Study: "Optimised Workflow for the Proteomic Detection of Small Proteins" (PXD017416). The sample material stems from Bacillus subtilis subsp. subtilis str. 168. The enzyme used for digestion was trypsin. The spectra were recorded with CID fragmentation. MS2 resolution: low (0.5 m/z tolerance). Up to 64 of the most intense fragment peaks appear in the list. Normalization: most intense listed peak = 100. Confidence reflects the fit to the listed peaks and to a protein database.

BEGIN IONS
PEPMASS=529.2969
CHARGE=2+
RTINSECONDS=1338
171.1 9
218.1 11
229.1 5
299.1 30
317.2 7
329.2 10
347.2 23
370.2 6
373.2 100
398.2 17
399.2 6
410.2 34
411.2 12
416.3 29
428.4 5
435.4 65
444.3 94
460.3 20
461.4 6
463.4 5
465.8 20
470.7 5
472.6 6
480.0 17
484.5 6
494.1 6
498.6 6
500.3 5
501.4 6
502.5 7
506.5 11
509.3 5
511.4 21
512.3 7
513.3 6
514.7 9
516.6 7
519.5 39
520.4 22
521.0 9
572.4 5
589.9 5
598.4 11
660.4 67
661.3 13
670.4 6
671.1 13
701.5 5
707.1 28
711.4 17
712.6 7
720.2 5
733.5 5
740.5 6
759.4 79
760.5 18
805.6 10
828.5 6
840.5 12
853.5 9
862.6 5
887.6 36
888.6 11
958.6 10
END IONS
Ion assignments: 218.1 y2 +AK, 347.2 y3 +E, 460.3 y4 +L, 660.4 y6 +EA, 759.4 y7 +V, 887.6 y8 +Q, 444.3 y8(2+), 958.6 y9 +A, 480.0 y9(2+), 171.1 b2 +VA, 299.1 b3 +Q, 398.2 b4 +V, 598.4 b6 +EA, 711.4 b7 +L, 840.5 b8 +E, 329.2 y3-H2O, 435.4 y8-H2O(2+), 509.3 b5-H2O, 370.2 a4, 399.2 b4 iso1, 461.4 y4 iso1, 661.3 y6 iso1, 760.5 y7 iso1, 888.6 y8 iso1
Potential peptides:
#1 VAQVEALEAK, confident, 99%
Chemical formula: C46H80N12O16; Calculated mass: 1056.5815 Da; Measured neutral mass: 1056.579 Da